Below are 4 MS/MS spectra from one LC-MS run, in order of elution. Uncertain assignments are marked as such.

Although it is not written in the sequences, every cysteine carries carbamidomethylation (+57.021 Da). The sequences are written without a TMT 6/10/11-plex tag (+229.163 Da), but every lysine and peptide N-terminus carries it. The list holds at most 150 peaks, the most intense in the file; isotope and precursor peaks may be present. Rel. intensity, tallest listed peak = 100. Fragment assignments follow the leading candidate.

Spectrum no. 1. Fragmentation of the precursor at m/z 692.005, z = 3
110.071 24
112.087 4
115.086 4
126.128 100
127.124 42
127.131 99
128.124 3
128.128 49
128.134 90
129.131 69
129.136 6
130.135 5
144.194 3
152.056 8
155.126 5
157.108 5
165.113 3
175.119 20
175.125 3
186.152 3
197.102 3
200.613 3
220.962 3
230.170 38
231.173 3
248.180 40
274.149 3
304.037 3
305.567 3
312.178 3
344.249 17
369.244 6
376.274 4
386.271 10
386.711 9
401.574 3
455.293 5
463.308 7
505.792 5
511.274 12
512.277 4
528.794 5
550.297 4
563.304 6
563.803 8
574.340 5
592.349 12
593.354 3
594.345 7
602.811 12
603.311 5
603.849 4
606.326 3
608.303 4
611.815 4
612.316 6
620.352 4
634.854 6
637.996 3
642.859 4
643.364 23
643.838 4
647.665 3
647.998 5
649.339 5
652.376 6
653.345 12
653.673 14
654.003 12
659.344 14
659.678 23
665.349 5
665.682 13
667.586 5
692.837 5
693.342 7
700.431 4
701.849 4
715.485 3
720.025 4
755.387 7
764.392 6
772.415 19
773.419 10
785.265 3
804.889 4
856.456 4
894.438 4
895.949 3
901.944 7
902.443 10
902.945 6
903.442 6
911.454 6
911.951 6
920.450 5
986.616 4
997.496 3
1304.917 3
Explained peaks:
  376.274 y1 +K
  463.308 y2 +S
  592.349 y3 +E
  764.392 y5 +GD
  386.271 b1 +R
  772.415 b5
  386.711 b5^2
  528.794 b8^2 +AGR
  574.340 y3-H2O
  920.450 y7-H3PO4
  602.811 y10-H3PO4^2
  455.293 b2-H2O
  755.387 b5-NH3
  563.304 b9-H3PO4^2
  659.344 precursor-H3PO4^3
  112.087 imm R-NH3
  230.170 tag ion
  126.128 reporter ion
  127.124 reporter ion
  127.131 reporter ion
  128.124 reporter ion
  128.128 reporter ion
  128.134 reporter ion
  129.131 reporter ion
  129.136 reporter ion
  130.135 reporter ion
  231.173 tag ion+i
  563.803 b9-H3PO4^2+i
  593.354 y3+i
  603.311 y10-H3PO4^2+i
  659.678 precursor-H3PO4^3+i
  773.419 b5+i
Proposed sequence: RSPSDAGRS(ph)SGDESK 80%; or RSPSDAGRSS(ph)GDESK 15%
The site of the modification is ambiguous.
Neutral mass: 2072.993 Da

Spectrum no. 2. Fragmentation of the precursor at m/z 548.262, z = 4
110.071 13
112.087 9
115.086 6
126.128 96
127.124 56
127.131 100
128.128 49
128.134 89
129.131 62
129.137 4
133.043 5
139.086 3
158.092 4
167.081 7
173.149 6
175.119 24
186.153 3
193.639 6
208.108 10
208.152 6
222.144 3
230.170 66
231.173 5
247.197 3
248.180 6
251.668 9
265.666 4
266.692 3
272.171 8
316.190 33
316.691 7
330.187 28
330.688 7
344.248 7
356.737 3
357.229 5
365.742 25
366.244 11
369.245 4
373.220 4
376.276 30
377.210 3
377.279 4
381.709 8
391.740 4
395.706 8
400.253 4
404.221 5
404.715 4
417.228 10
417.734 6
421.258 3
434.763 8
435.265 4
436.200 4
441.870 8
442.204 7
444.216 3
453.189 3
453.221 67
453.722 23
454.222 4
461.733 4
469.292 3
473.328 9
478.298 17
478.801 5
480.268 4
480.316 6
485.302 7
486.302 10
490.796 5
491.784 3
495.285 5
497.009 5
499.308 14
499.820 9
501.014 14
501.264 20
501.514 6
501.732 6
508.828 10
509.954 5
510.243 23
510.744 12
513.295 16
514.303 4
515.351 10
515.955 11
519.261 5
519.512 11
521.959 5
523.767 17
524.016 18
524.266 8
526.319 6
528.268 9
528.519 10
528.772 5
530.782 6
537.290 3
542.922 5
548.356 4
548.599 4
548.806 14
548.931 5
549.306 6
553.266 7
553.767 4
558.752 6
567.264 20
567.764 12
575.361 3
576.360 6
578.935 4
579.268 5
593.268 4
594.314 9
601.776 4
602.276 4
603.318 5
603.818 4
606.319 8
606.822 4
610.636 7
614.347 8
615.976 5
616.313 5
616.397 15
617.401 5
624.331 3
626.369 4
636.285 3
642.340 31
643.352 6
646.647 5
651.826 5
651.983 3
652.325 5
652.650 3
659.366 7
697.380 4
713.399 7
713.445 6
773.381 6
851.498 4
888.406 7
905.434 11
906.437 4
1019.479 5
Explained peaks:
  376.276 y1 +K
  266.692 y2^2 +R
  365.742 y4^2 +PT
  193.639 b1^2 +R
  265.666 b3^2 +GS
  659.366 b4 +E
  330.187 b4^2
  395.706 b5^2 +M
  905.434 b6 +D
  453.221 b6^2
  1019.479 b7 +N
  510.243 b7^2
  567.264 b8^2 +N
  515.351 y2-NH3
  616.397 y3-NH3
  713.445 y4-NH3
  356.737 y4-H2O^2
  357.229 y4-NH3^2
  400.253 y5-H3PO4^2
  480.268 y6-H3PO4^2
  537.290 y7-H3PO4^2
  594.314 y8-H3PO4^2
  651.826 y9-H3PO4^2
  513.295 b3-NH3
  642.340 b4-NH3
  773.381 b5-NH3
  888.406 b6-NH3
  444.216 b6-H2O^2
  501.732 b7-NH3^2
  558.752 b8-NH3^2
  523.767 precursor-H3PO4^4
  112.087 imm R-NH3
  133.043 imm C(cam)
  230.170 tag ion
  126.128 reporter ion
  127.124 reporter ion
  127.131 reporter ion
  128.128 reporter ion
  128.134 reporter ion
  129.131 reporter ion
  129.137 reporter ion
  231.173 tag ion+i
  330.688 b4^2+i
  366.244 y4^2+i
  377.279 y1+i
  453.722 b6^2+i
  454.222 b6^2+2i
  510.744 b7^2+i
  514.303 b3-NH3+i
  524.016 precursor-H3PO4^4+i
  524.266 precursor-H3PO4^4+2i
  567.764 b8^2+i
  617.401 y3-NH3+i
  652.325 y9-H3PO4^2+i
  906.437 b6+i
Proposed sequence: RGSEMDNNCS(ph)PTRK 99%
Formula: C78[13C]8H147N26[15N]2O32PS2
Theoretical neutral mass: 2189.0124 Da
Cleavages seen: 10 of 13
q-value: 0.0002
Neutral mass: 2189.019 Da

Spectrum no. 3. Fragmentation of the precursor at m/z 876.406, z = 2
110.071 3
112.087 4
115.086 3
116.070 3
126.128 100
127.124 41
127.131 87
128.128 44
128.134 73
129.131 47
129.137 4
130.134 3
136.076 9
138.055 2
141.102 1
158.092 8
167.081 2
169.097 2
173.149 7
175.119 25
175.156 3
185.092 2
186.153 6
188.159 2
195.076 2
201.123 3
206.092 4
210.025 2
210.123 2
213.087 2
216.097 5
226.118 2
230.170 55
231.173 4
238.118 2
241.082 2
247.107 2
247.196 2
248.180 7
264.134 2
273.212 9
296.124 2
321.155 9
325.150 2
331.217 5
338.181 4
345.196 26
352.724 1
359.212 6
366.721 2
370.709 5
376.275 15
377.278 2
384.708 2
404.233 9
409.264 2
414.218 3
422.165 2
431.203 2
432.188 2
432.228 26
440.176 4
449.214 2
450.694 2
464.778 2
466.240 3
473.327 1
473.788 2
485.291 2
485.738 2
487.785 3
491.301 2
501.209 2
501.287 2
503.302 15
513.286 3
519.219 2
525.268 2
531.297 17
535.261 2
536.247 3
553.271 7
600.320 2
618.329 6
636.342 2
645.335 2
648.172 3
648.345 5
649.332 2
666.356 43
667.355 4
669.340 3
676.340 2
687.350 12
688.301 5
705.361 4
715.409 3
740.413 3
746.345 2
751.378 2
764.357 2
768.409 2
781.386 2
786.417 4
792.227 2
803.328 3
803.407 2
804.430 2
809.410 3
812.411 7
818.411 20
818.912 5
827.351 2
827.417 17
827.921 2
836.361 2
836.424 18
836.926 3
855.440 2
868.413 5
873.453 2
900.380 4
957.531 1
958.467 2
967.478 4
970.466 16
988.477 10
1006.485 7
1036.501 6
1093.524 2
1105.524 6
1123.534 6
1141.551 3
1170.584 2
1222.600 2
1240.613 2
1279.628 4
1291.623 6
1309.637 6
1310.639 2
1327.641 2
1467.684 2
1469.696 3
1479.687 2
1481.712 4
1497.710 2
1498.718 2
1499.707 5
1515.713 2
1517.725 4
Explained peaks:
  175.119 y1 +R
  338.181 y2 +Y
  466.240 y3 +Q
  553.271 y4 +S
  666.356 y5 +I
  781.386 y6 +D
  868.413 y7 +S
  967.478 y8 +V
  345.196 b1 +D
  432.228 b2 +S
  531.297 b3 +V
  618.329 b4 +S
  158.092 y1-NH3
  321.155 y2-NH3
  449.214 y3-NH3
  535.261 y4-H2O
  536.247 y4-NH3
  648.345 y5-H2O
  649.332 y5-NH3
  764.357 y6-NH3
  1036.501 y9-H3PO4
  1123.534 y10-H3PO4
  1222.600 y11-H3PO4
  1309.637 y12-H3PO4
  414.218 b2-H2O
  513.286 b3-H2O
  600.320 b4-H2O
  687.350 b5-H3PO4
  786.417 b6-H3PO4
  873.453 b7-H3PO4
  988.477 b8-H3PO4
  404.233 a2
  503.302 a3
  827.417 precursor-H3PO4^2
  201.123 int IS
  216.097 int SQ
  112.087 imm R-NH3
  136.076 imm Y
  230.170 tag ion
  126.128 reporter ion
  127.124 reporter ion
  127.131 reporter ion
  128.128 reporter ion
  128.134 reporter ion
  129.131 reporter ion
  129.137 reporter ion
  130.134 reporter ion
  231.173 tag ion+i
  667.355 y5+i
  827.921 precursor-H3PO4^2+i
  1310.639 y12-H3PO4+i
Proposed sequence: DSVSS(ph)VSDISQYR 70%; or DSVSSVS(ph)DISQYR 30%
The site of the modification is ambiguous.
Neutral mass: 1750.797 Da

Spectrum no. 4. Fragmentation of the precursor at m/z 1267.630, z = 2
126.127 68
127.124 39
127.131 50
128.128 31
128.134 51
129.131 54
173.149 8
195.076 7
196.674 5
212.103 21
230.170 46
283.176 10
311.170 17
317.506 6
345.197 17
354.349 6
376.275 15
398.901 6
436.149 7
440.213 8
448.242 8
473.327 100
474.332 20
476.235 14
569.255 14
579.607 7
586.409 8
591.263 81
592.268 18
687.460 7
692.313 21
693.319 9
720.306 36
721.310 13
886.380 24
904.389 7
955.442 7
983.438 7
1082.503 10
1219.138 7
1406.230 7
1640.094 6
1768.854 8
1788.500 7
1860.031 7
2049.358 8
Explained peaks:
  376.275 y1 +K
  473.327 y2 +P
  586.409 y3 +L
  687.460 y4 +T
  345.197 b1 +D
  476.235 b2 +M
  591.263 b3 +D
  720.306 b4 +E
  886.380 b6-H3PO4
  983.438 b7-H3PO4
  1082.503 b8-H3PO4
  448.242 a2
  692.313 a4
  212.103 int PN
  311.170 int VPN
  440.213 int PNVE
  569.255 int PNVEE
  230.170 tag ion
  126.127 reporter ion
  127.124 reporter ion
  127.131 reporter ion
  128.128 reporter ion
  128.134 reporter ion
  129.131 reporter ion
  474.332 y2+i
  592.268 b3+i
  693.319 a4+i
  721.310 b4+i
Proposed sequence: DMDEPS(ph)PVPNVEEVTLPK 95%
Formula: C102[13C]8H179N22[15N]2O39PS
Theoretical neutral mass: 2533.2429 Da
Cleavages seen: 8 of 17
Neutral mass: 2533.245 Da

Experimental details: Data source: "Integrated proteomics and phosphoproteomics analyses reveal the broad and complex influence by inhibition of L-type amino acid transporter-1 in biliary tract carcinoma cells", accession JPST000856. The sample was obtained from Homo sapiens. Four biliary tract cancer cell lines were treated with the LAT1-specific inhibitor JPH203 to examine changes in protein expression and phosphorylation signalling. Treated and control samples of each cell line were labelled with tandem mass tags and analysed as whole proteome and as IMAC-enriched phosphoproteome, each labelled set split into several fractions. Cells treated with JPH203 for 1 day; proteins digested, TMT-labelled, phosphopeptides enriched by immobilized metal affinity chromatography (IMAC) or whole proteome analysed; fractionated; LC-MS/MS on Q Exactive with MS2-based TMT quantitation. Sample conditions: strain: HuCCT1; material: biliary tract cancer cells; extract: IMAC phosphopeptide enrichment. Cleavage enzyme: trypsin. The measurements were made on Q Exactive.